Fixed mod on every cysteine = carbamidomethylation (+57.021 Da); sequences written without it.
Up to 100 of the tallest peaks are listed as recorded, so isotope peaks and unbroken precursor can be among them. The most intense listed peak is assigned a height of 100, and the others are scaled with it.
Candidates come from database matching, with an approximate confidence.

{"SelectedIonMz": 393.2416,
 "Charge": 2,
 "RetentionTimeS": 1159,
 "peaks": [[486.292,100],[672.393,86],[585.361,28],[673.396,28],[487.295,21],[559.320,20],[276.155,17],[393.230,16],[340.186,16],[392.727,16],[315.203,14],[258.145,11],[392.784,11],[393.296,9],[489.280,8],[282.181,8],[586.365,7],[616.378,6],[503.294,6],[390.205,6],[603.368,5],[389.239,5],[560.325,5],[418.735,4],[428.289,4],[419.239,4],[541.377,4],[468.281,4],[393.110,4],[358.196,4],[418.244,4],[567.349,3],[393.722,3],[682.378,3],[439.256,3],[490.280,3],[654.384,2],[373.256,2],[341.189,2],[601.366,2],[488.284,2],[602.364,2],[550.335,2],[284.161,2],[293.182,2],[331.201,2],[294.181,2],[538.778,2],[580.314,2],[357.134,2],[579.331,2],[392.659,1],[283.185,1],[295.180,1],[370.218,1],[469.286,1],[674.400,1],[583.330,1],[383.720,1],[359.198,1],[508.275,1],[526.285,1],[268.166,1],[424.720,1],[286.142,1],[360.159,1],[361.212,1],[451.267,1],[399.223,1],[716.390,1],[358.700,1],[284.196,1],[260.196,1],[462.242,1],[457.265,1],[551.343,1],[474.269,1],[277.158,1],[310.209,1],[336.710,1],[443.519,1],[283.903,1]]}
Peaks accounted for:
y2-18: 258.145
y2: 276.155
y2 iso1: 277.158
b3-18: 282.181
b3-18 iso1: 283.185
int(SVP): 284.161
y5^2+: 293.182
int(PLE): 340.186
int(PLE) iso1: 341.189
y3: 389.239
int(VPLE): 439.256
y4-18: 468.281
y4-18 iso1: 469.286
y4: 486.292
y4 iso1: 487.295
y5-18: 567.349
y5: 585.361
y5 iso1: 586.365
y6-18: 654.384
y6: 672.393
y6 iso1: 673.396
y6 iso2: 674.400
Candidate: ISVPLEK (very strong, 99%)
Modifications: none
Elemental formula: C36H64N8O11
Precursor mass error: -1.0 ppm
Explained intensity: 63%
Source protein: Carbamoyl phosphate synthase large chain (carB, Q1D6Y8)
Taxon: Myxococcus xanthus
Precursor neutral mass: 784.469 Da
Stretches of unproven order: E6-K7

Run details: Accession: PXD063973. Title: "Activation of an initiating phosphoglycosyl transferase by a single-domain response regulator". Sample source (organism): Myxococcus xanthus DK 1622. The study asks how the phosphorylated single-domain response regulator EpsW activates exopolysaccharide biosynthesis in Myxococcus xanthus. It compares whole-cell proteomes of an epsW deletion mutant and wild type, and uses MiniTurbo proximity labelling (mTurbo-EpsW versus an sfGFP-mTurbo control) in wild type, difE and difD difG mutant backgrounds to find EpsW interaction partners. Sample details: strain: DK1622 background; material: cells. Proteolysis: trypsin. Spectra were recorded on Orbitrap Exploris 480 using HCD fragmentation.